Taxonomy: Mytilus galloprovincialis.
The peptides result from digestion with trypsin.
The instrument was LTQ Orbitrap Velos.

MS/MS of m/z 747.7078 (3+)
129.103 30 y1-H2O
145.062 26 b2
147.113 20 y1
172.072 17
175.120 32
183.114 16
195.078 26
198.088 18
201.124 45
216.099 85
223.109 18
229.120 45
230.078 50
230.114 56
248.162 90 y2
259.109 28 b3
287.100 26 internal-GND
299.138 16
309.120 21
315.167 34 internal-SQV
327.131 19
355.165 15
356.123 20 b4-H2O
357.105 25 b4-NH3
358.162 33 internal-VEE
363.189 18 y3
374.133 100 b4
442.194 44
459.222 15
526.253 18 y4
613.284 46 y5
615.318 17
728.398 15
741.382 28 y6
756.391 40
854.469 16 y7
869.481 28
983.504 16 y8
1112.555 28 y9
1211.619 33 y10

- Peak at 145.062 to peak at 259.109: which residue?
  Gap 114.047: asparagine (N), residue mass 114.043.

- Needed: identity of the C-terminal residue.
  Lysine, K.

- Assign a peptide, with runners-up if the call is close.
  SGNDITQSQVVEELKSYDTK (0.99)

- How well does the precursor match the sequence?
  Error +9.2 ppm vs. calculated m/z 747.7009.

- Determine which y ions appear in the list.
  y1, y2, y3, y4, y5, y6, y7, y8, y9 and y10.

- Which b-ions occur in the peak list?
  b2, b3 and b4.